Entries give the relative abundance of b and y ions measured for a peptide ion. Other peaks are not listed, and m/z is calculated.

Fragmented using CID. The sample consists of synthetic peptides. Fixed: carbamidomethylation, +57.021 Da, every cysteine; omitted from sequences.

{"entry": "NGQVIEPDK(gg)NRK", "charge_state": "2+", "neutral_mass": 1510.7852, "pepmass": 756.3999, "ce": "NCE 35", "mz_values": [300.13,303.21,399.20,417.26,436.24,500.76,512.28,557.30,605.30,606.84,641.33,659.39,670.87,683.35,699.38,738.38,774.42,853.41,871.47,1000.52,1095.54,1113.60,1212.67], "intensity_values": [20,2,21,9,5,3,8,10,2,19,15,29,8,7,30,26,3,9,100,56,13,39,12], "assignment": ["b3","y2","b4","y3","y6++","y7++","b5","y8++","b10++","y9++","b6","y4","y10++","b11++","y11++","b7","y5","b8","y6","y7","b9","y8","y9"]}

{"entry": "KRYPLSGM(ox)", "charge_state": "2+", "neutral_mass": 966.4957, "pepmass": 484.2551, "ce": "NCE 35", "mz_values": [166.05,223.07,285.20,310.11,329.71,373.22,401.73,420.21,423.19,448.27,520.24,545.32,658.40,683.31,745.44,802.46,839.41], "intensity_values": [53,52,36,57,12,19,57,32,14,49,71,9,100,82,32,91,34], "assignment": ["y1","y2","b2","y3","b5++","b6++","b7++","y7++","y4","b3","y5","b4","b5","y6","b6","b7","y7"]}

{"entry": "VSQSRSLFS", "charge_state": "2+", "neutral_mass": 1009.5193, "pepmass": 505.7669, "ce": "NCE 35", "mz_values": [187.11,253.12,366.20,379.71,402.20,412.72,453.23,456.23,558.30,609.34,645.33,696.37,758.42,824.43,905.48,911.46], "intensity_values": [3,100,4,2,3,16,68,6,7,5,2,11,42,6,6,3], "assignment": ["b2","y2","y3","b7++","b4","y7++","y4","y8++","b5","y5","b6","y6","b7","y7","b8","y8"]}

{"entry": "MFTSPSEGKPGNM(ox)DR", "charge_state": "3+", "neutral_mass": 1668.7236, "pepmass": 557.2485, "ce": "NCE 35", "mz_values": [279.12,353.15,380.16,437.18,445.71,467.20,551.22,602.27,645.79,696.31,705.30,748.31,769.85], "intensity_values": [20,6,7,1,6,3,5,65,34,100,7,1,43], "assignment": ["b2","y6++","b3","y3","y8++","b4","y4","y11++","y12++","y13++","y6","b14++","y14++"]}

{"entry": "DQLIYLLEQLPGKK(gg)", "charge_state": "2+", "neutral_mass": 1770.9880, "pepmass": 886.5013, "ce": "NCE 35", "mz_values": [261.16,357.18,389.25,446.27,457.26,470.26,513.80,543.32,570.34,633.32,656.41,708.42,746.41,756.43,764.96,784.47,828.99,859.49,913.51,988.53,1026.59,1116.59,1139.68,1229.68,1302.74,1326.73,1415.83,1511.85,1528.91], "intensity_values": [20,5,4,6,2,4,1,74,1,4,15,18,10,2,4,5,100,11,11,10,8,16,8,37,13,8,3,51,2], "assignment": ["y1","b3","y2","y3","y7++","b4","y8++","y4","y9++","b5","y5","y11++","b6","b13++","y12++","y6","y13++","b7","y7","b8","y8","b9","y9","b10","y10","b11","y11","b13","y12"]}

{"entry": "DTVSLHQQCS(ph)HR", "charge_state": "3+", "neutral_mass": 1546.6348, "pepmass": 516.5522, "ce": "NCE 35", "mz_values": [175.12,217.08,312.18,316.15,391.20,403.18,448.17,455.22,535.24,573.24,616.75,639.21,666.29], "intensity_values": [2,10,2,1,1,2,8,1,2,9,47,1,100], "assignment": ["y1","b2","y2","b3","b7++","b4","y6++","b8++","b9++","y8++","y9++","y4","y10++"]}

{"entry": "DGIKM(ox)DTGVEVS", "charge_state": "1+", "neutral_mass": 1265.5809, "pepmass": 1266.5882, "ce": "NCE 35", "mz_values": [561.27,676.30,777.34,834.37,853.36,933.43,981.46,1062.48,1094.54,1151.56,1161.55], "intensity_values": [8,13,14,4,6,34,12,37,3,74,100], "assignment": ["b5","b6","b7","b8","y8","b9","y9","b10","y10","y11","b11"]}